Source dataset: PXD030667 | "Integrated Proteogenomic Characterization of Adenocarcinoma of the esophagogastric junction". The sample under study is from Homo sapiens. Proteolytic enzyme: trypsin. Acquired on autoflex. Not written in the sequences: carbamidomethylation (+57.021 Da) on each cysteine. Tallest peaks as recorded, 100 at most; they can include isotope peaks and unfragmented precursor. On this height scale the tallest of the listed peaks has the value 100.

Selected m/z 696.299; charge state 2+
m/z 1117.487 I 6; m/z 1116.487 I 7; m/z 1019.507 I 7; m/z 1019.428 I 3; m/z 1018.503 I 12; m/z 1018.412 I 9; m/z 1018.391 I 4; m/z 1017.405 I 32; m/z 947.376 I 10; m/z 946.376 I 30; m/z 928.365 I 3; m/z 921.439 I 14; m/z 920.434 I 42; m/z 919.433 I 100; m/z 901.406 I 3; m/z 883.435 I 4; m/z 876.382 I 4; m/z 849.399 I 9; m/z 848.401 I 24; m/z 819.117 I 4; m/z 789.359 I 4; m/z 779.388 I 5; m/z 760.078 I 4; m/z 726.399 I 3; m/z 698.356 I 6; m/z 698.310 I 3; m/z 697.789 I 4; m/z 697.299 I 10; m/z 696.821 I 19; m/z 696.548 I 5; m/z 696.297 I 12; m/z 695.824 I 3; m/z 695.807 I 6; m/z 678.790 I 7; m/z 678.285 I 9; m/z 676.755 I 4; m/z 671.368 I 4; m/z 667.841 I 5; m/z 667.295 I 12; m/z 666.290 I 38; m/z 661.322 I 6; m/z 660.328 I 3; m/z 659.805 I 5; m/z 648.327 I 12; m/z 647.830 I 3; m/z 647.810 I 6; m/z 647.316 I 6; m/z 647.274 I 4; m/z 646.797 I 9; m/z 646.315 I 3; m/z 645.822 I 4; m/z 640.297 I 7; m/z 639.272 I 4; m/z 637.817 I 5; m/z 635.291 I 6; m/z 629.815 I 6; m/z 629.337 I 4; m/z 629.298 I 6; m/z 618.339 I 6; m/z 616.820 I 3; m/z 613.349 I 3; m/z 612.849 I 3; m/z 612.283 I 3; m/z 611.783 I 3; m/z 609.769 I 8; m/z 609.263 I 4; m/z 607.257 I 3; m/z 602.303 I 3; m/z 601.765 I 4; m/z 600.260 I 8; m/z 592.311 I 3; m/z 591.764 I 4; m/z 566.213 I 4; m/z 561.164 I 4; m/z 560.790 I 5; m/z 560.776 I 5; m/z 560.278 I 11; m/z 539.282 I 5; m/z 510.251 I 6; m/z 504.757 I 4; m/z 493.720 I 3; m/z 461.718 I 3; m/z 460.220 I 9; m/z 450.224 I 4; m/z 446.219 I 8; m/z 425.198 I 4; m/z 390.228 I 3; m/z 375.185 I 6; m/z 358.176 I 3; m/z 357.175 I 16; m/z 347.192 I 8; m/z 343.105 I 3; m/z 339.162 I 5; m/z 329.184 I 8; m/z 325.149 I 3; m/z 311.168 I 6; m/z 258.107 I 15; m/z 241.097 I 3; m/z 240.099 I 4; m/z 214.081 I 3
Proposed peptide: SSTVAS[+79.9663]LDTDSTK, probability 0.98
PTMs: phosphorylation on S6
Molecular formula: C52H91N14O28P
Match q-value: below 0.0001
Source protein: Integrin beta-1-binding protein 1 (ITGB1BP1, O14713)
Protein positions: 36-48
Taxon: Homo sapiens
Order not shown by the fragments: D8-T9, D10-K13
Peak identities:
- b_3-H2O, 258.107
- a_4, 347.192
- b_4-H2O, 357.175
- b_4-H2O M+1, 358.176
- b_4, 375.185
- b_5, 446.219
- y_4, 450.224
- y_9-H3PO4^2, 460.220
- y_11-H3PO4^2, 560.278
- y_11-H3PO4^2 M+1, 560.776
- y_11-H2O^2, 600.260
- y_11^2, 609.263
- prec-H3PO4^2, 647.316
- y_6, 666.290
- y_6 M+1, 667.295
- prec^2, 696.297
- y_7, 779.388
- y_8-H3PO4, 848.401
- y_8-H3PO4 M+1, 849.399
- y_9-H3PO4, 919.433
- y_9-H3PO4 M+1, 920.434
- y_9-H3PO4 M+2, 921.439
- y_8-H2O, 928.365
- y_8, 946.376
- y_8 M+1, 947.376
- y_9, 1017.405
- y_9 M+1, 1018.412
- y_10-H3PO4, 1018.503
- y_10-H3PO4 M+1, 1019.507
- y_10, 1116.487
- y_10 M+1, 1117.487